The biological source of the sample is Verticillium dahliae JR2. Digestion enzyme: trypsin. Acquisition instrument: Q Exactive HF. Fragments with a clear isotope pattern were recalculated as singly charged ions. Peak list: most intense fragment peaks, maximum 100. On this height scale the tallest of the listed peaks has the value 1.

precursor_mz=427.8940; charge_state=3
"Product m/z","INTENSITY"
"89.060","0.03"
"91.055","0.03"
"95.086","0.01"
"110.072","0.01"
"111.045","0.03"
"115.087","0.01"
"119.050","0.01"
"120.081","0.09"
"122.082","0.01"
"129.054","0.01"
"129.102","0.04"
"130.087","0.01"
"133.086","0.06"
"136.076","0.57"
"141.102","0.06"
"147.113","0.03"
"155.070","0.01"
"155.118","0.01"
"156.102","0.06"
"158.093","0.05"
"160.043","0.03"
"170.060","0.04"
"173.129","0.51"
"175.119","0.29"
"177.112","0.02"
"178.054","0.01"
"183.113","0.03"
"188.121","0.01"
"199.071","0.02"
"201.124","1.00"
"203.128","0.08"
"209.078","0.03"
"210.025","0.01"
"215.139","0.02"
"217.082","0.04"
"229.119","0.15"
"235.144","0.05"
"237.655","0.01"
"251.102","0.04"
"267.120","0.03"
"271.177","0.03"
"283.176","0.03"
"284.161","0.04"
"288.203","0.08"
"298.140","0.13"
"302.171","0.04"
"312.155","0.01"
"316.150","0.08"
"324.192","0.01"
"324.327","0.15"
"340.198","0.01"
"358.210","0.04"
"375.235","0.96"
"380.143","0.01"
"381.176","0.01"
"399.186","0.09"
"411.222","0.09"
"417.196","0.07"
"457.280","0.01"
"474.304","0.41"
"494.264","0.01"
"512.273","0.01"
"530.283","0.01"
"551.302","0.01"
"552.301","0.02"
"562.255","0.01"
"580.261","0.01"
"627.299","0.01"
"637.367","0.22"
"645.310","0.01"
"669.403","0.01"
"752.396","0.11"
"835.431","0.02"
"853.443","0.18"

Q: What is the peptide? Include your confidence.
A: DISLTDYVSLR, 99%

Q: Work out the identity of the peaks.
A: y(1) = 175.119; y(2) = 288.203; y(3) = 375.235; y(3)^2+ = 188.121; y(4) = 474.304; y(4)^2+ = 237.655; y(5) = 637.367; y(6) = 752.396; y(7) = 853.443; b(2) = 229.119; b(3) = 316.150; b(5) = 530.283; b(6) = 645.310; y(1)-17 = 158.093; y(2)-17 = 271.177; y(3)-17 = 358.210; y(4)-17 = 457.280; y(7)-18 = 835.431; b(3)-18 = 298.140; b(4)-18 = 411.222; b(5)-18 = 512.273; b(6)-18 = 627.299; a(2) = 201.124; int. TD-18 = 199.071; int. LT = 215.139; int. TD = 217.082; int. SLT-18 = 284.161; int. SLT = 302.171; int. TDY = 380.143; int. SLTD = 417.196; Y immonium = 136.076

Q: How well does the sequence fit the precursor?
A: The error is -0.8 ppm, given a calculated m/z of 427.8944.